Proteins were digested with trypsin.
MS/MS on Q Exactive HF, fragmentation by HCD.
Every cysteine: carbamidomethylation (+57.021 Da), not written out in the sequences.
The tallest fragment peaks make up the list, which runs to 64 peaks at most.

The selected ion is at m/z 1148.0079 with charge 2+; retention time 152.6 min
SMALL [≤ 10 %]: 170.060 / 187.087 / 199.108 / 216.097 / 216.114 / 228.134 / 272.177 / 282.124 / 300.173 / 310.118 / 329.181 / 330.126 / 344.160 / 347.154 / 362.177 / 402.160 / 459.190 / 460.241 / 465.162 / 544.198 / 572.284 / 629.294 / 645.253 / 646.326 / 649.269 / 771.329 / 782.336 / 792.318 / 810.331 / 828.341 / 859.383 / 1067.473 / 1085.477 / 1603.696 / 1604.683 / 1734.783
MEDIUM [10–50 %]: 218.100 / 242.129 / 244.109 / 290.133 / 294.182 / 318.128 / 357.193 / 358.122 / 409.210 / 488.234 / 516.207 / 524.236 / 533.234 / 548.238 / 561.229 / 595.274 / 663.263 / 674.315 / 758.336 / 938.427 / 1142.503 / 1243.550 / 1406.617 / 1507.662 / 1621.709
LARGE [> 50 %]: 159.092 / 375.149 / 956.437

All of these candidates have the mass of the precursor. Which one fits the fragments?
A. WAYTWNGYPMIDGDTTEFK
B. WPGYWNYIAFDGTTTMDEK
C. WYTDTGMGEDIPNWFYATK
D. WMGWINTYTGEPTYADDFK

Choice D (WMGWINTYTGEPTYADDFK). The matched b and y ions number 1 for A, 0 for B, 0 for C and 18 for D.

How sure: 99%
Ions assigned: 159.092 W immonium, 199.108 int. PT, 216.097 int. NT, 216.114 int. GW-CO, 228.134 int. IN, 244.109 int. GW, 272.177 int. WI-CO, 290.133 a2+, 294.182 y2+, 300.173 int. WI, 318.128 b2+, 329.181 int. INT, 347.154 a3+, 357.193 int. GWI, 375.149 b3+, 409.210 y3+, 465.162 int. YADD, 488.234 int. MGWI, 524.236 y4+, 533.234 a4+, 548.238 int. PTYAD, 561.229 b4+, 595.274 y5+, 663.263 int. PTYADD, 674.315 b5+, 758.336 y6+, 771.329 b6-NH3+, 859.383 y7+, 938.427 y8-H2O+, 956.437 y8+, 1067.473 y9-H2O+, 1085.477 y9+, 1142.503 y10+, 1243.550 y11+, 1406.617 y12+, 1507.662 y13+, 1603.696 y14-H2O+, 1604.683 y14-NH3+, 1621.709 y14+, 1734.783 y15+